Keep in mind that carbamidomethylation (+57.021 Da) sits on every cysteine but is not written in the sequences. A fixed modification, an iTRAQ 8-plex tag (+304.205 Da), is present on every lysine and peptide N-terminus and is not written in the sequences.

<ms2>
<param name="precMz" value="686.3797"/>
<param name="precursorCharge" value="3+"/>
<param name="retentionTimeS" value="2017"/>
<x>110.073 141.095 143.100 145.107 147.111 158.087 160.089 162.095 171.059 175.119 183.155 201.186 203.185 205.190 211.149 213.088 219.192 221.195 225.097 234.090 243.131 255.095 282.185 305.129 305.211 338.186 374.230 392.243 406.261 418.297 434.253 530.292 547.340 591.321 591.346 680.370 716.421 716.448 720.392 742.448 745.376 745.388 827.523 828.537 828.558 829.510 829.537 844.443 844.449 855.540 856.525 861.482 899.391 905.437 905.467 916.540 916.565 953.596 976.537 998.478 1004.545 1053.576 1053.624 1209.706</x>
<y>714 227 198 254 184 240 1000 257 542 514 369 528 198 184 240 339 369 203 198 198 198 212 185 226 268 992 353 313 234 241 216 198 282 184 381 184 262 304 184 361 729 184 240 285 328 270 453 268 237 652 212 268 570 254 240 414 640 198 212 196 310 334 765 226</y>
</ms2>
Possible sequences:
  TANEQGVHSLEVLVTR | 0.99
Theoretical neutral mass: 2056.1220 Da
Explained intensity: 29%
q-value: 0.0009
Source protein: Mitochondrial disaggregase (Clpb, Q60649)
Order not fixed by the main ion series: A2-N3, E11-T15
Peak labels:
* 110.07 = imm H
* 175.12 = y1
* 305.21 = intact tag
* 338.19 = int(HSL)
* 406.26 = b1
* 591.35 = b3
* 680.37 = precursor-H2O 3+
* 716.42 = y6
* 720.39 = b4
* 829.51 = y7
* 905.47 = b6
* 916.54 = y8
* 976.54 = a7
* 1004.55 = b7
* 1053.62 = y9
* 1209.71 = y11

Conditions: The sample is from Mus musculus. Sample conditions: material: cultured fibroblast cells; time: 24 h treatment; medium: DMEM with 10% fetal bovine serum; mixed in run: normal NIH-3T3 and Ras-transformed NIH-3T3 cells treated with vehicle (DMSO), geldanamycin, PU-H71 or pochoxime A. Peptides were generated by digestion with trypsin. Spectra from TripleTOF 5600.